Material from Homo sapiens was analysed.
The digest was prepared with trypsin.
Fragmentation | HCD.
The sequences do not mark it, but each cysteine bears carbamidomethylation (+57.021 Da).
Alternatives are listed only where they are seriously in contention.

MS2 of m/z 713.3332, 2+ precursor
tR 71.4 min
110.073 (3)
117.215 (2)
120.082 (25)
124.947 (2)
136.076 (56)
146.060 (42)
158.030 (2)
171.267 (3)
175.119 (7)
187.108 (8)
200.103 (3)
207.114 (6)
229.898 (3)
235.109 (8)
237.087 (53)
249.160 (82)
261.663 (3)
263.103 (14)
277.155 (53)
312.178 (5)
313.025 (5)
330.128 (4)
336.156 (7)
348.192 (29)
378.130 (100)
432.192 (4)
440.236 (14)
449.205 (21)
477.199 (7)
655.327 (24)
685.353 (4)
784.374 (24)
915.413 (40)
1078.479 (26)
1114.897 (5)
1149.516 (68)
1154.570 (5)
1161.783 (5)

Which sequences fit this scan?
YIAYMESQGAHR [0.99]

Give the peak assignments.
175.12 y1, 312.18 y2, 440.24 y4, 655.33 y6, 784.37 y7, 915.41 y8, 1078.48 y9, 1149.52 y10, 277.16 b2, 348.19 b3, 449.21 y8-H2O++, 249.16 a2, 207.11 internal-AY-CO, 235.11 internal-AY, 110.07 H immonium, 136.08 Y immonium